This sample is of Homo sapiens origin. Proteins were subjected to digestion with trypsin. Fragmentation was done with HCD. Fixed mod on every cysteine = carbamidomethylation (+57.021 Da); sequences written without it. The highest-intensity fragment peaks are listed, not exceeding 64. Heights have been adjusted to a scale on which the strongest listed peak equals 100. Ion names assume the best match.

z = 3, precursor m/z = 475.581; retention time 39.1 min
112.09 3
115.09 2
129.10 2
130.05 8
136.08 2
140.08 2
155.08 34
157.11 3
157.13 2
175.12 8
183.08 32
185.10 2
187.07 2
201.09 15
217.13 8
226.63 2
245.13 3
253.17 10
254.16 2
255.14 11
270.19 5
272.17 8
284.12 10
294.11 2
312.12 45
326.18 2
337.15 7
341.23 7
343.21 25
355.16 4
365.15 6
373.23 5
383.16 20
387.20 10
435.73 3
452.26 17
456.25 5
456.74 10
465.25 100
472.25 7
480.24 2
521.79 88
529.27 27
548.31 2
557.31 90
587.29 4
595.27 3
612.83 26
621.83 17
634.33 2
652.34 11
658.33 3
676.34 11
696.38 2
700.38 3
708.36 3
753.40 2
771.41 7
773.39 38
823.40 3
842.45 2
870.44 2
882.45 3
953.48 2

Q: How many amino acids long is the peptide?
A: It has 13 residues.

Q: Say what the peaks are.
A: 175.12 is y1; 272.17 is y2; 343.21 is y3; 472.25 is y4; 529.27 is y5; 676.34 is y6; 773.39 is y7; 387.20 is y7 2+; 465.25 is y8 2+; 521.79 is y9 2+; 557.31 is y10 2+; 621.83 is y11 2+; 183.08 is b2; 312.12 is b3; 383.16 is b4; 652.34 is b6; 953.48 is b9; 157.11 is y1-H2O; 255.14 is y2-NH3; 326.18 is y3-NH3; 658.33 is y6-H2O; 456.25 is y8-H2O 2+; 456.74 is y8-NH3 2+; 548.31 is y10-H2O 2+; 612.83 is y11-H2O 2+; 294.11 is b3-H2O; 365.15 is b4-H2O; 634.33 is b6-H2O; 155.08 is a2; 284.12 is a3; 355.16 is a4; 187.07 is int GE; 201.09 is int AE; 217.13 is int PF-CO; 245.13 is int PF; 270.19 is int LR; 341.23 is int ALR; 112.09 is imm(R-NH3)

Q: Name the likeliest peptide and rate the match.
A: [Gln->pyro-Glu]-QAEALRPFGEAPR
Match confidence: 0.99
Lower-ranked matches: n/a

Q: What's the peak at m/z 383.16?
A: m/z 383.16 represents b4, namely the first 4 residues (QAEA), charge 1+.

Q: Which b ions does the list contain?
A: b2, b3, b4, b6 and b9.

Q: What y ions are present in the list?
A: y1, y2, y3, y4, y5, y6, y7, y8, y9, y10 and y11.

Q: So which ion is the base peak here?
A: m/z 465.25 is assigned as y8 2+, that is, the last 8 residues (RPFGEAPR), charge 2+.